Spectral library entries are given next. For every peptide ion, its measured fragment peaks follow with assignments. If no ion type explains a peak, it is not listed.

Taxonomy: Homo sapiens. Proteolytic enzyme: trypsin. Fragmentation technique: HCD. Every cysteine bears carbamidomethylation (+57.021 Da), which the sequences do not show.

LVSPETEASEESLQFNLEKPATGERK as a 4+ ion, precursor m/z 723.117
120.0806 [87] (immonium F)
129.1021 [297] (y1-18)
185.0923 [102] (int. SP)
185.1649 [799] (a2)
187.1076 [71] (int. VS)
189.0869 [70] (int. SE-28)
199.0714 [109] (int. SE-18)
199.1079 [78] (int. PE-28)
201.1236 [60] (int. SL)
213.1597 [400] (b2)
217.0817 [80] (int. SE)
227.1026 [207] (int. PE)
231.0981 [76] (int. ET)
240.1346 [116] (int. EK-18)
241.0825 [82] (int. EE-18)
242.1502 [93] (int. LQ)
258.1446 [61] (int. EK)
259.0930 [71] (int. EE)
262.1193 [81] (int. FN)
276.1335 [70] (int. QF)
300.1916 [95] (b3)
303.2141 [44] (y2)
310.1399 [87] (int. PET-18)
314.1342 [166] (int. SPE)
328.1497 [93] (int. PET)
329.1820 [48] (int. SLQ)
342.1314 [65] (int. ETE-18)
357.1790 [45] (int. NLE)
360.1412 [69] (int. ETE)
390.1772 [63] (int. QFN)
528.2327 [121] (int. PETEA)
615.2655 [138] (int. PETEAS)
621.8433 [164] (y11^2+)
622.3440 [204] (y11^2+ isotope)
661.3644 [89] (y6)
686.8602 [67] (y12-17^2+)
695.3772 [330] (y12^2+)
750.4045 [92] (y13-18^2+)
750.9005 [152] (y13-17^2+)
751.3979 [259] (y13-17^2+ isotope)
756.3804 [120] (b7)
758.4139 [999] (y7)
815.9521 [71] (y14^2+)
816.4542 [114] (y14^2+ isotope)
859.4664 [238] (y15^2+)
886.5133 [183] (y8)
915.4824 [72] (y16-17^2+)
923.9880 [201] (y16^2+)
988.5136 [108] (y17^2+)
1015.5600 [156] (y9)
1023.5260 [70] (y18-17^2+)
1032.0342 [119] (y18^2+)
1032.5278 [212] (y18^2+ isotope)
1128.6459 [131] (y10)
1182.5999 [137] (y21^2+)
1225.6727 [75] (y11-17)
1242.6891 [103] (y11)
1389.7404 [152] (y12)
Assignment confidence: 99%